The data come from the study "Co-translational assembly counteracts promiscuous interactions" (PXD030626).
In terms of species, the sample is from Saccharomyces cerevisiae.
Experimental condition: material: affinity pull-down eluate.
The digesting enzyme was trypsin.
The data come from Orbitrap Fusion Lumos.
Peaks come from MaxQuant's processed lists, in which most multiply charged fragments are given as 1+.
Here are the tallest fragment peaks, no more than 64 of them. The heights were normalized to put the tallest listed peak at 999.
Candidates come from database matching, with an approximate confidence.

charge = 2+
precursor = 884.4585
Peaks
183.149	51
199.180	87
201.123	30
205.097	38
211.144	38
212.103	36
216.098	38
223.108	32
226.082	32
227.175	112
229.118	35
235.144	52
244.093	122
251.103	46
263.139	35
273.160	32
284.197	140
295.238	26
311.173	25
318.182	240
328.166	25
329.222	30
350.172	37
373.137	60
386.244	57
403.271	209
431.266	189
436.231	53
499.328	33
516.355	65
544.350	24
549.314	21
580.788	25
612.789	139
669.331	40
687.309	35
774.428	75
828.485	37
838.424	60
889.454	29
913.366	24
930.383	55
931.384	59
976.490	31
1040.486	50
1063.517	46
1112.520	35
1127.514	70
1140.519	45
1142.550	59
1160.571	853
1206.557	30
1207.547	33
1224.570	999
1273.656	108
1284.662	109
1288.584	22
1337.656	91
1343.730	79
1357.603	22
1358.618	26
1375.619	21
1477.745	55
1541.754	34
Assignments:
  436.231 y3 +FNR
  549.314 y4 +I
  838.424 y7 +AM(ox)A
  1040.486 y9 +SD
  1127.514 y10 +S
  1224.570 y11 +P
  612.789 y11++
  1337.656 y12 +L
  669.331 y12++
  1541.754 y14 +GF
  227.175 b2 +LL
  284.197 b3 +G
  431.266 b4 +F
  544.350 b5 +L
  774.428 y7-CH4SO
  889.454 y8-CH4SO
  976.490 y9-CH4SO
  1063.517 y10-CH4SO
  1160.571 y11-CH4SO
  1206.557 y11-H2O
  1207.547 y11-NH3
  580.788 y11-CH4SO++
  1273.656 y12-CH4SO
  1477.745 y14-CH4SO
  199.180 a2
  403.271 a4
  516.355 a5
  318.182 int(LGF)
Interpretation: LLGFLPSSDAM(ox)AIFNR
Match confidence: almost certain
Mods: oxidation on M11
Molecular formula: C80H126N20O23S
Explained intensity: 72%
Bonds covered: 9 of 15
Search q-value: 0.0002
Taxon: Saccharomyces cerevisiae